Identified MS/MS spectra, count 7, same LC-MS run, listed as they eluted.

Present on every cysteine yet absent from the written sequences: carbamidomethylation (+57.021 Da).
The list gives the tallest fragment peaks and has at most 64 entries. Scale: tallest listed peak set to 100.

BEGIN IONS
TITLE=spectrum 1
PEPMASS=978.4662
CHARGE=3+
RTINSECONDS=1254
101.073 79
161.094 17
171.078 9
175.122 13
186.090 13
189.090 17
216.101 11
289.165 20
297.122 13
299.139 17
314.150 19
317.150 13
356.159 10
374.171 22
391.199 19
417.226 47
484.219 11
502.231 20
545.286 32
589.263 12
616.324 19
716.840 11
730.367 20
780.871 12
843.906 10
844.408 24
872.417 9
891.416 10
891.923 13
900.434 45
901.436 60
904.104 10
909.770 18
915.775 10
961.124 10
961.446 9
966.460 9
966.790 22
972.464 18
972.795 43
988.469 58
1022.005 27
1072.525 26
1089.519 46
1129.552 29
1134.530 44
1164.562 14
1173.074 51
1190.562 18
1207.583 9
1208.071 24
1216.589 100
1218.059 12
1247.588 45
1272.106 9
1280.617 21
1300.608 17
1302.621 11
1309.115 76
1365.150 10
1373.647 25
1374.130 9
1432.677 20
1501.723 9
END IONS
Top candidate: TSQGQSSNTSRPAAQGQGTTSGNNAQGANR [99%]
Formula: C111H185N45O49; Mass error: +13.6 ppm; Cleavages seen: 24 of 29; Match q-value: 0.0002
Interpreted peaks:
mz,ion
175.122,y1
289.165,y2
417.226,y4
545.286,y5
616.324,y6
730.367,y7
844.408,y8
901.436,y9
988.469,y10
1089.519,y11
1190.562,y12
1247.588,y13
1432.677,y15
716.840,y15 2+
780.871,y16 2+
900.434,y19 2+
1022.005,y21 2+
1072.525,y22 2+
1129.552,y23 2+
1173.074,y24 2+
1216.589,y25 2+
1280.617,y26 2+
1309.115,y27 2+
915.775,y28 3+
189.090,b2
317.150,b3
374.171,b4
502.231,b5
589.263,b6
1134.530,b11
1302.621,b13
1373.647,b14
1501.723,b15
843.906,b17 2+
872.417,b18 2+
891.923,y19-NH3 2+
1164.562,y24-NH3 2+
1207.583,y25-H2O 2+
1208.071,y25-NH3 2+
1272.106,y26-NH3 2+
1300.608,y27-NH3 2+
171.078,b2-H2O
299.139,b3-H2O
356.159,b4-H2O
484.219,b5-H2O
161.094,a2
972.464,parent-H2O 3+
972.795,parent-NH3 3+
186.090,int(QG)
216.101,int(SQ)
314.150,int(QGQ)
101.073,Imm-Q

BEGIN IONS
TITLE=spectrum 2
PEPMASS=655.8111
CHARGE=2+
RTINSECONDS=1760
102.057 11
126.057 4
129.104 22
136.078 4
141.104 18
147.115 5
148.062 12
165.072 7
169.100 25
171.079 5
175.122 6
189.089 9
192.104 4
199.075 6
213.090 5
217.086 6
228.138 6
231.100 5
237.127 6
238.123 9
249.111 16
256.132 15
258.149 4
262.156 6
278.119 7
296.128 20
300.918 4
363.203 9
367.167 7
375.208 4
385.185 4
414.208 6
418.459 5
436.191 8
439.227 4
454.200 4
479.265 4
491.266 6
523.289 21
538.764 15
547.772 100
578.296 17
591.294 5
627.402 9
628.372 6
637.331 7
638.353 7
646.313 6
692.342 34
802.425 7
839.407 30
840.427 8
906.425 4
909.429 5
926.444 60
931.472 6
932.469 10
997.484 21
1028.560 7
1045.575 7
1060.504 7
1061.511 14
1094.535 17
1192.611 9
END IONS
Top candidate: ESPASFNSQTSR [99%]
Formula: C53H83N17O22; Mass error: +13.6 ppm; Cleavages seen: 11 of 11; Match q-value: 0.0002
Interpreted peaks:
mz,ion
175.122,y1
262.156,y2
363.203,y3
491.266,y4
578.296,y5
692.342,y6
839.407,y7
926.444,y8
997.484,y9
1094.535,y10
547.772,y10 2+
591.294,y11 2+
217.086,b2
909.429,y8-NH3
538.764,y10-H2O 2+
199.075,b2-H2O
296.128,b3-H2O
367.167,b4-H2O
454.200,b5-H2O
102.057,a1
189.089,a2
141.104,int(PA-CO)
169.100,int(PA)
238.123,int(SPA-H2O)
256.132,int(SPA)
436.191,int(SFNS)

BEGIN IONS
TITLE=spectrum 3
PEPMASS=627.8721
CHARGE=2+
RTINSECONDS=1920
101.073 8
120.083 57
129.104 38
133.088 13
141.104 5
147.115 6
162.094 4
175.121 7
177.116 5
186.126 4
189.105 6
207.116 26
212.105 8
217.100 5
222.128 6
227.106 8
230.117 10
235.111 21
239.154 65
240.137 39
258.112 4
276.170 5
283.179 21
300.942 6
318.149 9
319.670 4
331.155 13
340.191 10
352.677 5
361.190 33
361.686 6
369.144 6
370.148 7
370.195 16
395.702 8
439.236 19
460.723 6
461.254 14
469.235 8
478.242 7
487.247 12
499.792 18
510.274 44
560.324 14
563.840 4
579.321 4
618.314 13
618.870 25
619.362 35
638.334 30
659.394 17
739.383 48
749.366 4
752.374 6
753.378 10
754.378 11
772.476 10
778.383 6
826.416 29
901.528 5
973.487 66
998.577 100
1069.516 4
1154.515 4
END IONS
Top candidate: QKPEIVVGTAGR [99%]
Formula: C54H95N17O17; Mass error: +16.3 ppm; Cleavages seen: 8 of 11; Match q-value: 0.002
Interpreted peaks:
mz,ion
175.121,y1
461.254,y5
560.324,y6
659.394,y7
772.476,y8
901.528,y9
998.577,y10
499.792,y10 2+
563.840,y11 2+
239.154,b2-H2O
240.137,b2-NH3
579.321,b5-NH3
101.073,a1
618.870,parent-H2O 2+
619.362,parent-NH3 2+
212.105,int(GTA-H2O)
230.117,int(GTA)
340.191,int(PEI)

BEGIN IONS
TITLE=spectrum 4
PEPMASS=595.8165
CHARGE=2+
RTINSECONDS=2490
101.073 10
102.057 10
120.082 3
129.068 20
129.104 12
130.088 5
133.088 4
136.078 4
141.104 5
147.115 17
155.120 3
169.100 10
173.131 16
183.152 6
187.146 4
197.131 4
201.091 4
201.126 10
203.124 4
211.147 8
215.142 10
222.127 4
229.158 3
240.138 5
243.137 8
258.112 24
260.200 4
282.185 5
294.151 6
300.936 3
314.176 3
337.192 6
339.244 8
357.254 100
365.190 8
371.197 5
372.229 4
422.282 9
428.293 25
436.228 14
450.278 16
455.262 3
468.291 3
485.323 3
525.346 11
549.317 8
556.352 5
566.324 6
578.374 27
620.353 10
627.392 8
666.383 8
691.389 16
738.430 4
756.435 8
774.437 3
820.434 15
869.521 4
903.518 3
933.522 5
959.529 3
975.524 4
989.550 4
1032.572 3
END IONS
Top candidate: GAELEAAIAAM[Oxidation]K [99%]
Formula: C50H87N13O18S; Mass error: +14.4 ppm; Cleavages seen: 10 of 11; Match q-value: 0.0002
Interpreted peaks:
mz,ion
147.115,y1
294.151,y2
365.190,y3
436.228,y4
549.317,y5
620.353,y6
691.389,y7
820.434,y8
933.522,y9
129.068,b2
258.112,b3
371.197,b4
129.104,y1-H2O
130.088,y1-NH3
372.229,y4-CH4SO
556.352,y6-CH4SO
627.392,y7-CH4SO
756.435,y8-CH4SO
869.521,y9-CH4SO
101.073,a2
314.176,int(AEL)
102.057,Imm-E

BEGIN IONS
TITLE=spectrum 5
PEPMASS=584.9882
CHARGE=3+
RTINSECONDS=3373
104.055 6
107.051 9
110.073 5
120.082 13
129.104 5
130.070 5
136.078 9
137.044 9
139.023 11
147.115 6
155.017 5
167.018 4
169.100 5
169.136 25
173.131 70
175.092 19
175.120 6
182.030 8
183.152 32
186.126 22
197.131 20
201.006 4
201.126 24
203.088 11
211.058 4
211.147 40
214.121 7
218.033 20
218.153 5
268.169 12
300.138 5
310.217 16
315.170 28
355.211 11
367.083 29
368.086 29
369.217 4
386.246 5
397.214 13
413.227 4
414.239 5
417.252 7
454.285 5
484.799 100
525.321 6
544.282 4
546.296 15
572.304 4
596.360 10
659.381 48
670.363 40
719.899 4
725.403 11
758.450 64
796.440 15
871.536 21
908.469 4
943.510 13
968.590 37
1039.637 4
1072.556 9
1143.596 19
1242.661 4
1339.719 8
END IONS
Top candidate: SLNVPVAEFAEAAVHAK [99%]
Formula: C79H125N21O24; Mass error: +12.6 ppm; Cleavages seen: 15 of 16; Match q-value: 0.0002
Interpreted peaks:
mz,ion
147.115,y1
218.153,y2
355.211,y3
454.285,y4
525.321,y5
596.360,y6
725.403,y7
796.440,y8
943.510,y9
1072.556,y10
1143.596,y11
572.304,y11 2+
1242.661,y12
1339.719,y13
670.363,y13 2+
719.899,y14 2+
201.126,b2
315.170,b3
414.239,b4
129.104,y1-H2O
397.214,b4-NH3
173.131,a2
386.246,a4
268.169,int(PVA)
544.282,int(PVAEF)
110.073,Imm-H
120.082,Imm-F
Probably co-isolated: MAPLVLELER/2 at m/z 585.84, with y1 175.120, b2 203.088, b4 413.227, y3 417.252, y4 546.296, y5 659.381, y6 758.450, y7 871.536, y8 968.590

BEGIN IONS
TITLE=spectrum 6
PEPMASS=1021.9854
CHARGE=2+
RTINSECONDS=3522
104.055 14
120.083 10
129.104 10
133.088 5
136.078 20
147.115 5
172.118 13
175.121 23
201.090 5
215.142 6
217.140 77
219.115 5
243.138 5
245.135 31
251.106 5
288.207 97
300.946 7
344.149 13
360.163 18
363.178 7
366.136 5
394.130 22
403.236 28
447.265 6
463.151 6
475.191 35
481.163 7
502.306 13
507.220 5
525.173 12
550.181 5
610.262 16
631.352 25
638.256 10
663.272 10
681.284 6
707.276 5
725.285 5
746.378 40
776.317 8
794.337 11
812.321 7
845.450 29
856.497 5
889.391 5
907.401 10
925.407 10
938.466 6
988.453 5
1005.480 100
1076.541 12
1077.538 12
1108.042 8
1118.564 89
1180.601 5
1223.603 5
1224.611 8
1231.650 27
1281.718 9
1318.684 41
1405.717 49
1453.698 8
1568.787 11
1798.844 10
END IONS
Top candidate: MIDDYSSLLCVDEVDIR [99%]
Formula: C86H139N21O32S2; Mass error: +11.1 ppm; Cleavages seen: 15 of 16; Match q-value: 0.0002
Interpreted peaks:
mz,ion
175.121,y1
288.207,y2
403.236,y3
502.306,y4
631.352,y5
746.378,y6
845.450,y7
1005.480,y8
1118.564,y9
1231.650,y10
1318.684,y11
1405.717,y12
1568.787,y13
1798.844,y15
245.135,b2
360.163,b3
475.191,b4
638.256,b5
725.285,b6
812.321,b7
925.407,b8
988.453,y8-NH3
707.276,b6-H2O
907.401,b8-H2O
217.140,a2
610.262,a5
251.106,int(YS)
344.149,int(IDD)
366.136,int(DYS)
394.130,int(DDY)
481.163,int(DDYS)
104.055,Imm-M
136.078,Imm-Y

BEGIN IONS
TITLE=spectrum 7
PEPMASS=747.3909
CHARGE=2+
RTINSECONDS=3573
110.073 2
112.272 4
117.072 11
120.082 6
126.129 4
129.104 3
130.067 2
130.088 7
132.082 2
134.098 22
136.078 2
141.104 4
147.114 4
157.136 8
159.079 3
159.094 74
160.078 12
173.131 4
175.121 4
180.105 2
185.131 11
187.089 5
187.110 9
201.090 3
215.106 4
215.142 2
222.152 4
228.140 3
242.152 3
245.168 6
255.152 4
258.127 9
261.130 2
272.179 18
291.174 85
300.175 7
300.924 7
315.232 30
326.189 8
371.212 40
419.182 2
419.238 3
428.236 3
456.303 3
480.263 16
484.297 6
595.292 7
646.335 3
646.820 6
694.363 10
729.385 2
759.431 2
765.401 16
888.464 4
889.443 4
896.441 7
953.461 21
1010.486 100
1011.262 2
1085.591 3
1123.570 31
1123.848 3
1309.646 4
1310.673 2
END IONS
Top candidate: IAWLGGMAVDSAFR [99%]
Formula: C68H104N18O18S; Mass error: +11.8 ppm; Cleavages seen: 10 of 13; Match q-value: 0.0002
Interpreted peaks:
mz,ion
175.121,y1
480.263,y4
595.292,y5
694.363,y6
765.401,y7
896.441,y8
953.461,y9
1010.486,y10
1123.570,y11
1309.646,y12
185.131,b2
371.212,b3
484.297,b4
729.385,b7
646.820,y12-NH3 2+
157.136,a2
456.303,a4
159.079,int(SA)
187.110,int(VD-CO)
215.106,int(VD)
258.127,int(AW)
272.179,int(WL-CO)
300.175,int(WL)
428.236,int(AWLG)
120.082,Imm-F
159.094,Imm-W

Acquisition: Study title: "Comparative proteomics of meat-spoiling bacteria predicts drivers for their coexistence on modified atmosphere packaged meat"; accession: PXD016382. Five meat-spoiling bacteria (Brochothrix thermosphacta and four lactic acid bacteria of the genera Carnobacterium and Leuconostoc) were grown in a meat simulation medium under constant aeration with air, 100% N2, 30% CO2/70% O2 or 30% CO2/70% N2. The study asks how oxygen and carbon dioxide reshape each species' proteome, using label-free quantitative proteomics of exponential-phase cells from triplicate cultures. Experimental condition: material: bacterial cells; medium: meat simulation medium; time: exponential growth phase. The proteins were cleaved with trypsin. The instrument was Q Exactive HF-X, and the fragmentation method was HCD.